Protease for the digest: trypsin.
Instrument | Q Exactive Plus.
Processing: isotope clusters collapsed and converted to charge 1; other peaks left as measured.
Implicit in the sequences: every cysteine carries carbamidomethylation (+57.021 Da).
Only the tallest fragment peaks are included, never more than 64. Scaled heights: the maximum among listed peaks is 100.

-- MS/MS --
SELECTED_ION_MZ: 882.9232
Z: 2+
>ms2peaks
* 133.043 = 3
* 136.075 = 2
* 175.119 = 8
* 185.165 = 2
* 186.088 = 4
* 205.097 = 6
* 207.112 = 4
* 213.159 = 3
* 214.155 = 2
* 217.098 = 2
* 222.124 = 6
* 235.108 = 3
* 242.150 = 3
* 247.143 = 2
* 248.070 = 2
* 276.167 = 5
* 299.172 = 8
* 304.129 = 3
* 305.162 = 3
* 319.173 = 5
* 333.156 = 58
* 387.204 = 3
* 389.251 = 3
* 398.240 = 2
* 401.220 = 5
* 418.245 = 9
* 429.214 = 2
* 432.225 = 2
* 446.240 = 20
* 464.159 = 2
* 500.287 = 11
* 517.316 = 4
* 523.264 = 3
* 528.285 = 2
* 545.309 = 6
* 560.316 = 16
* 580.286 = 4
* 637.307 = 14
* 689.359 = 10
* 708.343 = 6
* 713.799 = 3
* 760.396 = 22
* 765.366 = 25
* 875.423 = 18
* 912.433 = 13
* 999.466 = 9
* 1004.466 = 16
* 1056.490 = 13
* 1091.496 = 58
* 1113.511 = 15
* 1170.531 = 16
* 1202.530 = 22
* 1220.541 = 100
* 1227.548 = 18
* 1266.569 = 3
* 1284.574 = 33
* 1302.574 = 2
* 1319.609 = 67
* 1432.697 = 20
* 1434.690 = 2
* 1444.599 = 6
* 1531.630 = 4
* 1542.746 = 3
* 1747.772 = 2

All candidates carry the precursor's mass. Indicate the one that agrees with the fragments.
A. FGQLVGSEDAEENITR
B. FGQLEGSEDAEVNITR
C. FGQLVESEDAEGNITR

C, peptide FGQLVESEDAEGNITR. Matched b and y ions: 12 for A, 8 for B and 16 for C.

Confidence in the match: 0.99
Annotated peaks: 1220.54 y_11; 1319.61 y_12; 1091.50 y_10; 333.16 b_3; 1202.53 y_11-H2O; 760.40 y_7; 1432.70 y_13; 446.24 b_4; 875.42 y_8; 1004.47 y_9; 560.32 y_5; 689.36 y_6; 418.25 a_4; 299.17 int. GQL; 175.12 y_1; 545.31 b_5; 205.10 b_2; 708.34 y_13-NH3 2+; 276.17 y_2; 186.09 int. GQ; 517.32 a_5; 305.16 a_3; 1542.75 y_14-H2O; 242.15 int. QL; 389.25 y_3; 213.16 int. LV; 398.24 int. GQLV; 185.17 int. LV-CO; 528.29 b_5-NH3; 214.16 int. QL-CO; 1302.57 y_12-NH3; 429.21 b_4-NH3